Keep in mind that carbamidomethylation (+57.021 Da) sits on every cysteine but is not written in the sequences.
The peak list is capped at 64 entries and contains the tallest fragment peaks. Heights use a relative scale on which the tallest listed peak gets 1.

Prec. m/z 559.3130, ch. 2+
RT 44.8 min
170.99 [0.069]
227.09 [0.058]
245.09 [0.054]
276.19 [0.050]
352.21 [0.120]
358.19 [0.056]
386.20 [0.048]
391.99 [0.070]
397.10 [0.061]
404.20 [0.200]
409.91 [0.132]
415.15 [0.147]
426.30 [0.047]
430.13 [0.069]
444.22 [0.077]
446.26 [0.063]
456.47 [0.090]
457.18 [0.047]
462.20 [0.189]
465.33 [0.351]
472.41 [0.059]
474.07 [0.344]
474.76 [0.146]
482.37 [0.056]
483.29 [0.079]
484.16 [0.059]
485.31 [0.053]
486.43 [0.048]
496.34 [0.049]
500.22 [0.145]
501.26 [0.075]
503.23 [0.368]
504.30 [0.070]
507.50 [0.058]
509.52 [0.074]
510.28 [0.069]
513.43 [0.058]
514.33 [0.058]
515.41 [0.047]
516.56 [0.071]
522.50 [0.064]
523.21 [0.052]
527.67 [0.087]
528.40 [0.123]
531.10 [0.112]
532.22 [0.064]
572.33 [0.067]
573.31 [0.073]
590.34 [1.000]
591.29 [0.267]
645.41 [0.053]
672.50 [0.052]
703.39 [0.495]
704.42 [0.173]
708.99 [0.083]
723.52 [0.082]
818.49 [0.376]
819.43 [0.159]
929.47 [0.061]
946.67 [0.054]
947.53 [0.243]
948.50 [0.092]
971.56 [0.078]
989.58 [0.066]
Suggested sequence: GLEDLSVTRK, 99%
PTMs: none; Formula: C47H84N14O17; Explained intensity: 65%; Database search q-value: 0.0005; Protein: Methionine--tRNA ligase (metG, Q600P5); Residues: 209-218; Species: Mesomycoplasma hyopneumoniae
Assigned peaks: 352.21 y6^2, 386.20 y3-H2O, 397.10 b4-H2O, 404.20 y3, 409.91 y7^2, 415.15 b4, 465.33 y8-H2O^2, 474.07 y8^2, 500.22 a5, 503.23 y4, 504.30 y4 13C, 531.10 y9^2, 572.33 y5-H2O, 573.31 y5-NH3, 590.34 y5, 591.29 y5 13C, 703.39 y6, 704.42 y6 13C, 818.49 y7, 819.43 y7 13C, 929.47 y8-H2O, 947.53 y8, 948.50 y8 13C, 971.56 b9

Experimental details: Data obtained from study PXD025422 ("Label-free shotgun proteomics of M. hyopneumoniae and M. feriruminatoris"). Organisms in this study: Mesomycoplasma hyopneumoniae 232 and Mycoplasma feriruminatoris. Conditions of this sample: strain: 232; material: cells; medium: Hayflick medium without glucose with 0.5% sodium pyruvate; time: 48 h growth. Peptides were generated by digestion with trypsin. The spectra come from LTQ Orbitrap Velos, and fragmentation was by CID. MS2 resolution: low (0.5 m/z tolerance).